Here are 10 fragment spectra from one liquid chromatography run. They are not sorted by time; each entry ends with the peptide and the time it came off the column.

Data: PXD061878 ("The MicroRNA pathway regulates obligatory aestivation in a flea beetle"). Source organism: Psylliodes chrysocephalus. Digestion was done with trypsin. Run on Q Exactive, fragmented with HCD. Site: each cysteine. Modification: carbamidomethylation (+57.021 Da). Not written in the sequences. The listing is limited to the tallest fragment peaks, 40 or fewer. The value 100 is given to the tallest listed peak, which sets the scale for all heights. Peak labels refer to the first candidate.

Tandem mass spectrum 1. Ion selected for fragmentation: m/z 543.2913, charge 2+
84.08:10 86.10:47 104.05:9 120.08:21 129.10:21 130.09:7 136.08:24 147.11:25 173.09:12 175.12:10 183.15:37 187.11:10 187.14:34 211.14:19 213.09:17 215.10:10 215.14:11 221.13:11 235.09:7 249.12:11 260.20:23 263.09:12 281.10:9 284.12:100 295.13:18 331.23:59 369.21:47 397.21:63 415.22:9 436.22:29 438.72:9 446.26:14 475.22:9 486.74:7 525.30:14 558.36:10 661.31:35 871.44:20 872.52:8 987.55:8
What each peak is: 86.10 L/I immonium; 175.12 y_1; 187.14 a_2; 215.14 b_2; 436.22 y_7^2; 475.22 y_4; 661.31 y_5; 871.44 y_7
Likeliest peptide: TLPIWGNER (95%)
tR = 37.8 min

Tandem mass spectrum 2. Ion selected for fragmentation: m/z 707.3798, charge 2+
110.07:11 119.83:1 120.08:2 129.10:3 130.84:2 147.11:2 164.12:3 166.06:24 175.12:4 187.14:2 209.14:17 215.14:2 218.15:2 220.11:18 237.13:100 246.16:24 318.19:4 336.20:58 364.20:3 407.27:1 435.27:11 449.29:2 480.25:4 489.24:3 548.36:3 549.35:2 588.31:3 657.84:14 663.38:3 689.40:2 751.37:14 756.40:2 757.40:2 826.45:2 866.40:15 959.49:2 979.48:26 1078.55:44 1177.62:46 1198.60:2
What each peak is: 110.07 H immonium; 175.12 y_1; 209.14 a_2; 237.13 b_2; 246.16 y_2; 318.19 b_3-H2O; 336.20 b_3; 435.27 b_4; 449.29 HVVI internal; 489.24 y_4; 548.36 b_5; 588.31 y_5; 657.84 y_11^2; 663.38 b_6; 751.37 y_6; 826.45 b_7; 866.40 y_7; 979.48 y_8; 1078.55 y_9; 1177.62 y_10
Likeliest peptide: VHVVIDYVQDAR (99%)
tR = 31.4 min

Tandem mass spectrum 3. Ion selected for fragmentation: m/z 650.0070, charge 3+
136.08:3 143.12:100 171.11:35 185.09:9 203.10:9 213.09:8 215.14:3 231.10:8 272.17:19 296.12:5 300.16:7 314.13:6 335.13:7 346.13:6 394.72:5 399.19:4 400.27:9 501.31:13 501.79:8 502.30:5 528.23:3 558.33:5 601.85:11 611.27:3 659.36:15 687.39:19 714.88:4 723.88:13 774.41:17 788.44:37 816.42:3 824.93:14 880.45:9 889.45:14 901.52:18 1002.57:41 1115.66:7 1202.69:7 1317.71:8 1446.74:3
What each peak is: 143.12 a_2; 171.11 b_2; 185.09 TT-H2O internal; 203.10 TT internal; 213.09 ET-H2O internal; 215.14 IT internal; 231.10 ET internal; 272.17 y_2; 300.16 b_3; 346.13 TED internal; 394.72 y_6^2; 400.27 y_3; 501.31 y_4; 501.79 y_8^2; 558.33 y_9^2; 601.85 y_10^2; 659.36 y_11^2; 687.39 y_5; 714.88 y_12-H2O^2; 723.88 y_12^2; 774.41 y_13^2; 788.44 y_6; 816.42 y_14-NH3^2; 824.93 y_14^2; 880.45 y_15-H2O^2; 889.45 y_15^2; 901.52 y_7; 1002.57 y_8; 1115.66 y_9; 1202.69 y_10; 1317.71 y_11
Likeliest peptide: GIETTEDSITITWTKPR (99%)
tR = 44.4 min

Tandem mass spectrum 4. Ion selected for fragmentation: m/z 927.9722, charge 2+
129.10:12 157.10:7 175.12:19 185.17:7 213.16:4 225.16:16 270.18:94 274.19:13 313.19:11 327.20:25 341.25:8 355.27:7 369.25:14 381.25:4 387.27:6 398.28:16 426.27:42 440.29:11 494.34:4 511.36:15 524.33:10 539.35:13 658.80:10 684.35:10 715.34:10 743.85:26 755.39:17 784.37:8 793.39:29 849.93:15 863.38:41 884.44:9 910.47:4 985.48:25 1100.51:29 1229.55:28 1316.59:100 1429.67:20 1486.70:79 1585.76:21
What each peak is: 129.10 a_2; 157.10 b_2; 175.12 y_1; 185.17 VI-CO internal; 213.16 VI internal; 270.18 b_3; 274.19 y_2; 341.25 a_4; 369.25 b_4; 387.27 y_3; 398.28 a_5; 426.27 b_5; 511.36 a_6; 524.33 y_4; 539.35 b_6; 658.80 y_11^2; 684.35 y_5; 715.34 y_12^2; 743.85 y_13^2; 755.39 y_6; 784.37 y_14-H2O^2; 793.39 y_14^2; 849.93 y_15^2; 884.44 y_7; 985.48 y_8; 1100.51 y_9; 1229.55 y_10; 1316.59 y_11; 1429.67 y_12; 1486.70 y_13; 1585.76 y_14
Likeliest peptide: GVIVGISEDTEACHIVR (99%)
tR = 38.8 min

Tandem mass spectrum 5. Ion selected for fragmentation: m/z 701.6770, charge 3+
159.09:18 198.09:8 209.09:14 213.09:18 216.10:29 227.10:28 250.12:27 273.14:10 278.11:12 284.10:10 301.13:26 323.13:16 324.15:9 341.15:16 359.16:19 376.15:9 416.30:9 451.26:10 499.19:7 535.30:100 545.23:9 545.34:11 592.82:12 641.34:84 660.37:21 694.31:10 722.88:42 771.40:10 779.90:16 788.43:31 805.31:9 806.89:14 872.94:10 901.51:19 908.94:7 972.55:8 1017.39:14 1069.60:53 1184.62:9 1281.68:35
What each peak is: 159.09 W immonium; 198.09 TN-H2O internal; 213.09 PD internal; 216.10 TN internal; 227.10 b_2-H2O; 250.12 NY-CO internal; 273.14 NW-CO internal; 278.11 NY internal; 301.13 NW internal; 341.15 b_3-H2O; 359.16 b_3; 376.15 YPD internal; 416.30 y_3; 451.26 y_7^2; 535.30 y_9^2; 545.23 b_4; 545.34 y_4; 592.82 y_10^2; 641.34 y_11^2; 660.37 y_5; 722.88 y_12^2; 771.40 y_6-NH3; 779.90 y_13^2; 788.43 y_6; 805.31 b_6-NH3; 872.94 y_14^2; 901.51 y_7; 972.55 y_8; 1017.39 b_8-NH3; 1069.60 y_9; 1184.62 y_10; 1281.68 y_11
Likeliest peptide: [Acetyl]-TTNWNYPDPALQDELRK (99%)
tR = 58.7 min

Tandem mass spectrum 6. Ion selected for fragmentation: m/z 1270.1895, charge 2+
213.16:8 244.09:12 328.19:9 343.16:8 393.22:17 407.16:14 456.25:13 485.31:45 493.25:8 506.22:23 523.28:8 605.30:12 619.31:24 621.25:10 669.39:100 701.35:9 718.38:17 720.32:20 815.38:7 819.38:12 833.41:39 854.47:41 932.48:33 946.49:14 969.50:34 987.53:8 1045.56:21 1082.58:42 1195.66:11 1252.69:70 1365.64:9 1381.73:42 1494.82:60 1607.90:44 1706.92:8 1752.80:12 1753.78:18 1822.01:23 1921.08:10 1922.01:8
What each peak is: 213.16 b_2; 244.09 DQ internal; 328.19 b_3; 343.16 VDQ internal; 407.16 DQY internal; 456.25 b_4; 485.31 y_4; 506.22 VDQY internal; 523.28 PSPQI internal; 619.31 b_5; 669.39 y_6; 701.35 b_6-NH3; 718.38 b_6; 815.38 b_7-H2O; 833.41 b_7; 854.47 y_8; 932.48 b_8; 969.50 y_9; 1045.56 b_9; 1082.58 y_10; 1195.66 y_11; 1252.69 y_12; 1381.73 y_13; 1494.82 y_14; 1607.90 y_15; 1822.01 y_17; 1921.08 y_18
Likeliest peptide: IVDQYVDVILEGILDGQPSPQIK (99%)
tR = 89.5 min

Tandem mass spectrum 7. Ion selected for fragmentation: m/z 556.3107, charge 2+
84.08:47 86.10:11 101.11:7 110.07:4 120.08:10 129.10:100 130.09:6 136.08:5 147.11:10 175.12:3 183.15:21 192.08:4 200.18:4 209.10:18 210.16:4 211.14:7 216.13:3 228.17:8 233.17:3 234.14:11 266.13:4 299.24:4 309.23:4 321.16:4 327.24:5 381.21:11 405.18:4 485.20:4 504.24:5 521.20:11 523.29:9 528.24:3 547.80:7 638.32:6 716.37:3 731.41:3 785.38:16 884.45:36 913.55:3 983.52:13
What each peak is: 84.08 K-NH3 immonium; 101.11 a_1; 120.08 F immonium; 129.10 y_1-H2O; 130.09 y_1-NH3; 147.11 y_1; 200.18 a_2; 210.16 b_2-H2O; 211.14 b_2-NH3; 216.13 y_2-H2O; 228.17 b_2; 234.14 y_2; 299.24 a_3; 309.23 b_3-H2O; 327.24 b_3; 381.21 y_3; 405.18 FDAA internal; 523.29 y_5; 547.80 prec-NH3^2; 638.32 y_6; 731.41 b_7; 785.38 y_7; 884.45 y_8; 983.52 y_9
Likeliest peptide: KVVFDAAFSK (99%)
tR = 27.3 min

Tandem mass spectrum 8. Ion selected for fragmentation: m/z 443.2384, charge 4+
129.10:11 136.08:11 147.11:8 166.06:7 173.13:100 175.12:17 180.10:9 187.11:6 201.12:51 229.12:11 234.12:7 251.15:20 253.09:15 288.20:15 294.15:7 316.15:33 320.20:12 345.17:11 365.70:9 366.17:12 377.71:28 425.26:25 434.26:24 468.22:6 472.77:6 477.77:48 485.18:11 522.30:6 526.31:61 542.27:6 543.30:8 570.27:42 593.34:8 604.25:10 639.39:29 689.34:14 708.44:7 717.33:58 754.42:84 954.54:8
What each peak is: 173.13 SL-CO internal; 175.12 y_1; 187.11 VS internal; 201.12 SL internal; 229.12 LD internal; 251.15 b_2; 253.09 HD internal; 288.20 y_2; 316.15 SLD internal; 320.20 y_5^2; 366.17 b_3; 377.71 y_6^2; 425.26 y_3; 434.26 y_7^2; 477.77 y_8^2; 526.31 y_4; 542.27 a_5; 570.27 b_5; 639.39 y_5; 689.34 a_6; 717.33 b_6; 754.42 y_6; 954.54 y_8
Likeliest peptide: IHDFGFVSLDITHIR (99%)
tR = 56.4 min

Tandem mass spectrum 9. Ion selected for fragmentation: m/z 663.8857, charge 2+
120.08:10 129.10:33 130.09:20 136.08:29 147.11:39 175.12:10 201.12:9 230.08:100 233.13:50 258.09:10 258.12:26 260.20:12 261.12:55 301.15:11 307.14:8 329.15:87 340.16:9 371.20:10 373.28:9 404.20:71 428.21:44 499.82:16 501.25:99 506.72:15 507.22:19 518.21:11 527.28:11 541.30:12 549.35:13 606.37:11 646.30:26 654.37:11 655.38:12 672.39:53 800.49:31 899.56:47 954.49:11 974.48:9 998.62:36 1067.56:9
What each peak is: 129.10 y_1-H2O; 130.09 y_1-NH3; 147.11 y_1; 230.08 b_2; 260.20 y_2; 301.15 a_3; 329.15 b_3; 373.28 y_3; 428.21 b_4; 499.82 y_9^2; 527.28 b_5; 549.35 y_10^2; 606.37 y_11^2; 655.38 b_6; 672.39 y_6; 800.49 y_7; 899.56 y_8; 954.49 b_9; 998.62 y_9; 1067.56 b_10
Likeliest peptide: DNVVVKPSDLIK (99%)
tR = 36.7 min

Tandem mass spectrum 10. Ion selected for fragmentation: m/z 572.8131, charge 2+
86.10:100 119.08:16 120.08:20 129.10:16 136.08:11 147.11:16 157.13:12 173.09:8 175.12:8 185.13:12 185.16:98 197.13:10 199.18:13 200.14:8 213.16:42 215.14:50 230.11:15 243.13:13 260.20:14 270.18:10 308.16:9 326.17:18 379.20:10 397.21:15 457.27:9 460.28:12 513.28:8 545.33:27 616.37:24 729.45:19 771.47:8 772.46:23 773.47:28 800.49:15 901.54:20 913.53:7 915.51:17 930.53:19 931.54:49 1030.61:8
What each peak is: 86.10 L/I immonium; 129.10 y_1-H2O; 147.11 y_1; 230.11 b_2; 260.20 y_2; 460.28 y_4; 513.28 y_9-H2O^2; 800.49 y_7; 915.51 y_8
Likeliest peptide: TQDNLIAELK (99%)
Probable co-eluting peptide: EITALAPSTIK, 2+, precursor 572.34. Ions: 243.13 b_2; 545.33 y_5; 616.37 y_6; 729.45 y_7; 901.54 y_9
tR = 38.0 min